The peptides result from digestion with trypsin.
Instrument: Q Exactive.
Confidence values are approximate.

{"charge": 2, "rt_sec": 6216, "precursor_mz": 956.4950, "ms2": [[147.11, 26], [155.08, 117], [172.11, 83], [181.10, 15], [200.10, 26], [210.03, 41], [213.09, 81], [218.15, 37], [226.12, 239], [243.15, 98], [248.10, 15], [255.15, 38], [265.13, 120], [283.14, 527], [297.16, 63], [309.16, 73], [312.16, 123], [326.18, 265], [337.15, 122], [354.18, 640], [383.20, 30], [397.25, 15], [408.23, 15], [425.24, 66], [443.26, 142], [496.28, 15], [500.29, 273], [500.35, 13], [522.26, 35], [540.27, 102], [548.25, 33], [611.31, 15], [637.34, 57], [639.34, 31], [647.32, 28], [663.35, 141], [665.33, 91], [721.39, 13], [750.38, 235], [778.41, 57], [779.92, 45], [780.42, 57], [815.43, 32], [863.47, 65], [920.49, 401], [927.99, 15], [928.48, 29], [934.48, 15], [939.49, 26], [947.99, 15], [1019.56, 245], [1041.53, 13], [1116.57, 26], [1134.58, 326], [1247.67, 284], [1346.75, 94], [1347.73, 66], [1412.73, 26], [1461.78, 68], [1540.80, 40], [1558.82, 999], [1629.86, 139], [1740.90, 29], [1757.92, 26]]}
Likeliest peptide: GPQAPDVIDVGLSYGPQAK
P(correct): 99%
Share of listed intensity explained: 92% | Bond coverage: 16 of 18 | Order not shown by the fragments: P5-D6, P16-Q17
Fragment ions:
147.11,y1
155.08,b2
172.11,int(QA-CO)
200.10,int(QA)
213.09,int(PD)
218.15,y2
226.12,int(PQ)
255.15,a3
265.13,b3-H2O
283.14,b3
297.16,int(PQA)
312.16,int(PDV)
326.18,a4
337.15,b4-NH3
354.18,b4
383.20,int(APDV)
425.24,int(PDVI)
443.26,y4
500.29,y5
540.27,int(PDVID)
548.25,b6-H2O
637.34,a7
639.34,int(PDVIDV)
647.32,b7-H2O
663.35,y6
665.33,b7
750.38,y7
778.41,b8
779.92,y15 2+
780.42,y15 2+ isotope
815.43,y16 2+
863.47,y8
920.49,y9
927.99,y18 2+
947.99,prec-NH3 2+
1019.56,y10
1116.57,y11-H2O
1134.58,y11
1247.67,y12
1346.75,y13
1540.80,y15-H2O
1558.82,y15
1629.86,y16
1740.90,y17-NH3
1757.92,y17